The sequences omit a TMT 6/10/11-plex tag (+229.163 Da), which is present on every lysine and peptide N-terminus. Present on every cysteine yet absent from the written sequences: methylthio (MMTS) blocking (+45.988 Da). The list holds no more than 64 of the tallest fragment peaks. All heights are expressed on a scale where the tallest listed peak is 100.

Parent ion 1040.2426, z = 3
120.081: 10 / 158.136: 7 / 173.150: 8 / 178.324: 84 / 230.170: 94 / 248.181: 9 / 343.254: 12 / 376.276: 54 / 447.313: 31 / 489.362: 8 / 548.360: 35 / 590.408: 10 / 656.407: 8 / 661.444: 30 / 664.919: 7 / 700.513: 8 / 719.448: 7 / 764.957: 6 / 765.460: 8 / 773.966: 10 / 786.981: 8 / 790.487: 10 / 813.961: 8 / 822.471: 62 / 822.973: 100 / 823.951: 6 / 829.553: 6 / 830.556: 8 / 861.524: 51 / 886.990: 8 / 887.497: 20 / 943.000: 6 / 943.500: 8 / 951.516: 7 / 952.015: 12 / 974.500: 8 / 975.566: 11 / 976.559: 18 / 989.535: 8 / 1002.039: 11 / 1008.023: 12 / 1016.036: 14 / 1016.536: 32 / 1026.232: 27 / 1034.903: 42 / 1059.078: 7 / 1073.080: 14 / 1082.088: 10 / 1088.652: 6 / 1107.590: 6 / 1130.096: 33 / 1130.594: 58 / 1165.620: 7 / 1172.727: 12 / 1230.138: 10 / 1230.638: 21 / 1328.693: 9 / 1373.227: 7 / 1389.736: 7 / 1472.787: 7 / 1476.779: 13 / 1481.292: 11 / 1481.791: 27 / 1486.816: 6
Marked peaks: y1+ = 376.276, y2+ = 447.313, y3+ = 548.360, y4+ = 661.444, y5+ = 790.487, y6+ = 861.524, y7+ = 975.566, y8+ = 1088.652, b1+ = 343.254, b2+ = 700.513, b3+ = 829.553, b6+ = 1172.727, b7++ = 664.919, b9++ = 764.957, b10++ = 822.471, b11++ = 886.990, b12++ = 951.516, b13++ = 1016.036, b7-NH3++ = 656.407, b10-NH3++ = 813.961, b12-NH3++ = 943.000, tag ion = 230.170, b9++ isotope = 765.460, b10++ isotope = 822.973, b12-NH3++ isotope = 943.500, b12++ isotope = 952.015, b13++ isotope = 1016.536
Peptide call: IKELTERAEDEEEINAELTAK (99%)
Modified residues: only the fixed ones; Error: +1.5 ppm; Share of listed intensity explained: 53%; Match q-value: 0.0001; Protein: Myosin-4 (Myh4, Q5SX39); Location: 923-943; Observed mass: 3117.706 Da

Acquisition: Source organism: Mus musculus. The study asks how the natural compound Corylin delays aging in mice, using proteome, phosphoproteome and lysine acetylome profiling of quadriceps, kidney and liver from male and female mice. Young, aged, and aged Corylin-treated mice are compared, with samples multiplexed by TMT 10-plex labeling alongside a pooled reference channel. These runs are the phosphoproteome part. Recorded for this sample: strain: C57BL/6J; material: quadriceps muscle; extract: TiO2 phosphopeptide enrichment (acetyl-lysine flow-through); sex: male; mixed groups: young, aged, aged + Corylin, pooled reference. The proteins were cleaved with trypsin. Source instrument: Orbitrap Fusion Lumos.